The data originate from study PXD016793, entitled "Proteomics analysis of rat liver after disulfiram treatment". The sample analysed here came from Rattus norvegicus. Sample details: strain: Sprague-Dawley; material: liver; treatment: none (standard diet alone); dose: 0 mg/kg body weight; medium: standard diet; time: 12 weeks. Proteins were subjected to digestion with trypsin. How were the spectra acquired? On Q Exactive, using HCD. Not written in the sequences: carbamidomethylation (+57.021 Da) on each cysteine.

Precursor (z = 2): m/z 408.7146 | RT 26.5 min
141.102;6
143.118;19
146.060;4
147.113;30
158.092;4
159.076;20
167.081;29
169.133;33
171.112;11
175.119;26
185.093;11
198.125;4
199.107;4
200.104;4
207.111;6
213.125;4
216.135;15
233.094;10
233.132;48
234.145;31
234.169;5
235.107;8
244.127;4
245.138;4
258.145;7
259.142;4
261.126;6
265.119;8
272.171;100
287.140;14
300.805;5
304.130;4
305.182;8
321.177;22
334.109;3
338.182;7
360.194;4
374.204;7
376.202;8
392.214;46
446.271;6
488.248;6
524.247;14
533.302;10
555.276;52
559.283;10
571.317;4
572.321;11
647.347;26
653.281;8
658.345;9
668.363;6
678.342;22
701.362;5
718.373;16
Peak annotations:
175.12,y1
272.17,y2
488.25,y4
559.28,y5
658.35,y6
159.08,b2
258.15,b3
158.09,y1-NH3
Proposed peptide: SAVATDPR
ID confidence: 95%
Could also be: -
Mods: none
Molecular formula: C33H57N11O13
Calculated mass: 815.4137 Da
Precursor mass error: +1.1 ppm
Cleavages seen: 5 of 7
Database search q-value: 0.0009